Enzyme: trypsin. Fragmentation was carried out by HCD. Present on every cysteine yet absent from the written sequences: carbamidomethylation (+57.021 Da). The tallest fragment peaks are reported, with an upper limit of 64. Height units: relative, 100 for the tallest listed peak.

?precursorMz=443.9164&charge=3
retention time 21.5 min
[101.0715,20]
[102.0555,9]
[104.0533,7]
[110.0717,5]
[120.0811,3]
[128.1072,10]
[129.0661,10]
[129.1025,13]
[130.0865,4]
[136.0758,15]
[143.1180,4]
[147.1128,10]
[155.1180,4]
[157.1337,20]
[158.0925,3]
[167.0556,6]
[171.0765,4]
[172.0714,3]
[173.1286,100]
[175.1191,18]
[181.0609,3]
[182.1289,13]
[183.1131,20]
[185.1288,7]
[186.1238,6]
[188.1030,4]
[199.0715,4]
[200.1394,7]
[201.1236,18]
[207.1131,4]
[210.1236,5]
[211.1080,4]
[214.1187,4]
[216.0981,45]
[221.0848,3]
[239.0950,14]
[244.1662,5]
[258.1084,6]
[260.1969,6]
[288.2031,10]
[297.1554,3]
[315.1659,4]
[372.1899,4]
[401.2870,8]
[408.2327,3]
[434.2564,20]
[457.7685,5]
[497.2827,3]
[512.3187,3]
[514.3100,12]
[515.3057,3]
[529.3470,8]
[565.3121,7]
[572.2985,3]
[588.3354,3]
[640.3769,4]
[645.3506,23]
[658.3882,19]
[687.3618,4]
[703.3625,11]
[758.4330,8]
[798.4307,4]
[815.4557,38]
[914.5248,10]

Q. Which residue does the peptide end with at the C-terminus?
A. Lysine, symbol K.

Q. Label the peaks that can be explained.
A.
- 147.11: y1
- 244.17: y2
- 514.31: y4
- 645.35: y5
- 758.43: y6
- 815.46: y7
- 408.23: y7^2
- 914.52: y8
- 457.77: y8^2
- 565.31: y10^2
- 201.12: b2
- 572.30: b6
- 129.10: y1-H2O
- 130.09: y1-NH3
- 497.28: y4-NH3
- 183.11: b2-H2O
- 173.13: a2
- 186.12: int. NV-CO
- 188.10: int. TN-CO
- 214.12: int. NV
- 216.10: int. TN
- 297.16: int. VTN-H2O
- 315.17: int. VTN
- 372.19: int. TNVG
- 104.05: immonium M

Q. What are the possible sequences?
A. TVTNVGLMNRPK 99%

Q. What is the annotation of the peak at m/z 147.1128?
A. That's y1 at m/z 147.1128, in other words the last residue (K), charge 1+.

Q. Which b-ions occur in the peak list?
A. b2 and b6.

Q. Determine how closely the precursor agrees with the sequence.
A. A theoretical m/z of 443.9151 puts the error at +2.9 ppm.